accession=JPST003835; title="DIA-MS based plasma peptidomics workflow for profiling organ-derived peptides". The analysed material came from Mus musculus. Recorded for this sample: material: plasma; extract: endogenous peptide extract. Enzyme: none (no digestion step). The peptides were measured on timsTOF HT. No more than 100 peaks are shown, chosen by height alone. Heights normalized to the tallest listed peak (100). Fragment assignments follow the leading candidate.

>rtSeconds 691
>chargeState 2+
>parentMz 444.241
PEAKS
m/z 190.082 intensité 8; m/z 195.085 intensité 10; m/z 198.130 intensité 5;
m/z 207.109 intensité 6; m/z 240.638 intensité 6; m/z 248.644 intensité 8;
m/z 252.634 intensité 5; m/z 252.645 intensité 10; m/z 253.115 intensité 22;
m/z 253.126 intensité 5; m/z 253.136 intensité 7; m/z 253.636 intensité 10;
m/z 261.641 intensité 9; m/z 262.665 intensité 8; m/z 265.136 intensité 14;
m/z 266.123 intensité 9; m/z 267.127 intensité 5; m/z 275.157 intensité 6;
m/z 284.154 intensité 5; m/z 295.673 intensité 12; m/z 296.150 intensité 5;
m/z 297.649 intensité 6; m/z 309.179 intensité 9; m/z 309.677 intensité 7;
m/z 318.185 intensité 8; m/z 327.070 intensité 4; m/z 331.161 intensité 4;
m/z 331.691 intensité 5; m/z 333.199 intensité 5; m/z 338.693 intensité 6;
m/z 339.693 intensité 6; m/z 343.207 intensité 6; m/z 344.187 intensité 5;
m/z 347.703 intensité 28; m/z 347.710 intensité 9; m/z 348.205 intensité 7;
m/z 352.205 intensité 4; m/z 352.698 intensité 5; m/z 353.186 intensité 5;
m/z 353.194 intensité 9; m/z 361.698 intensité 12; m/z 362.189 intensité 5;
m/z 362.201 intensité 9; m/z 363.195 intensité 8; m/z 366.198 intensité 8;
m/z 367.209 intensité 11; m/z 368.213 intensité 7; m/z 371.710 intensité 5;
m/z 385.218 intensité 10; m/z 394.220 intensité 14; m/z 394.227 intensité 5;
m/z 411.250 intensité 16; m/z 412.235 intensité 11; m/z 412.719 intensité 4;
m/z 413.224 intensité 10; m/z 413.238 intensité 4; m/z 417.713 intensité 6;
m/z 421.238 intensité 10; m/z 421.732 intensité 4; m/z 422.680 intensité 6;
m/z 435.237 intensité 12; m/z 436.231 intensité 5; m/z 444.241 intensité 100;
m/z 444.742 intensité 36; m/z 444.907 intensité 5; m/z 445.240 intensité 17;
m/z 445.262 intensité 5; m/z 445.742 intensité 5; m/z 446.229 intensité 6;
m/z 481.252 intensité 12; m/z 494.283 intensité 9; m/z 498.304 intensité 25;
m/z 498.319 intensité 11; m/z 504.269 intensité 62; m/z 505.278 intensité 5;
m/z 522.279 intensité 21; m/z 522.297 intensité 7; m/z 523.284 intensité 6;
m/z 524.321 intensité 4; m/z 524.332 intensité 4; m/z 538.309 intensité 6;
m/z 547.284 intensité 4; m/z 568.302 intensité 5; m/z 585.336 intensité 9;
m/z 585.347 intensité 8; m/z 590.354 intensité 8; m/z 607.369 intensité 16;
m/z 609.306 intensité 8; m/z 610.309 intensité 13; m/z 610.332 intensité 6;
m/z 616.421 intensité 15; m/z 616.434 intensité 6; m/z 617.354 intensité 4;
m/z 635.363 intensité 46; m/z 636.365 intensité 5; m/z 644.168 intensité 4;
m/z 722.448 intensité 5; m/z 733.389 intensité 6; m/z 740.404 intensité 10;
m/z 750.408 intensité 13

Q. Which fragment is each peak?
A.
  253.115 y2
  366.198 y3
  750.408 y7
  195.085 b2
  266.123 b3
  394.220 b4
  522.279 b5
  261.641 b5 2+
  635.363 b6
  318.185 b6 2+
  361.698 b7 2+
  338.693 y6-NH3 2+
  733.389 y7-NH3
  504.269 b5-H2O
  252.634 b5-H2O 2+
  253.126 b5-NH3 2+
  617.354 b6-H2O
  309.179 b6-H2O 2+
  352.698 b7-H2O 2+
  353.186 b7-NH3 2+
  494.283 a5
  435.237 precursor-H2O 2+
  385.218 internal-GAKQ
  309.677 b6-H2O 2+ isotope
  362.201 b7 2+ isotope
  523.284 b5 isotope
  636.365 b6 isotope

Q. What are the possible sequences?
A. HGAKQLSF
ID confidence: firm
Alternative assignments: none

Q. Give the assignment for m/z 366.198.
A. The peak at m/z 366.198 comes from y3, that is, the last 3 residues (LSF), charge 1+.

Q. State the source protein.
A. ATP-binding cassette sub-family G member 8 (Abcg8, Q9DBM0), residues 438 to 445.

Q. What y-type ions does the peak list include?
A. y2, y3 and y7.

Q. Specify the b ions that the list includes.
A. b2, b3, b4, b5, b6 and b7.